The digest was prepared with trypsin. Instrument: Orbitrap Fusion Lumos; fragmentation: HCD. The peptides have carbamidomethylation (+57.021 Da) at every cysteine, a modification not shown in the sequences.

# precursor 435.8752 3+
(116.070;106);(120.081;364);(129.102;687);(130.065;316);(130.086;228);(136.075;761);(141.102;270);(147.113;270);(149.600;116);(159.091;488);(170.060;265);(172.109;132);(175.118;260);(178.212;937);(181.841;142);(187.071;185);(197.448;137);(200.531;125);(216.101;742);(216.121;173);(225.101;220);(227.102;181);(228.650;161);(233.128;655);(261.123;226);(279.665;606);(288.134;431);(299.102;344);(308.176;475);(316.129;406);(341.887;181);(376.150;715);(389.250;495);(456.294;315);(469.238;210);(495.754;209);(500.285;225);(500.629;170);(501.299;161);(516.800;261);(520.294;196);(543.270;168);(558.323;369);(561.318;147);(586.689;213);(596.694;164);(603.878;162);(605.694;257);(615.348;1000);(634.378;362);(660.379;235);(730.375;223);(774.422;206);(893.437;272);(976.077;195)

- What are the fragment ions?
  y1 at 147.11, y2 at 389.25, y4 at 615.35, y4++ at 308.18, y5 at 730.38, y6 at 893.44, y7++ at 495.75, b2 at 316.13, y1-H2O at 129.10, y1-NH3 at 130.09, y3-H2O at 500.29, a2 at 288.13, PYD internal at 376.15, PEK[+114.0429] internal at 469.24, imm. Y at 136.08, imm. W at 159.09

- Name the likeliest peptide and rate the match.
  WEPYDPEK[+114.0429]K
Conf.: 0.99
Not ruled out: -

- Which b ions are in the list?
  b2.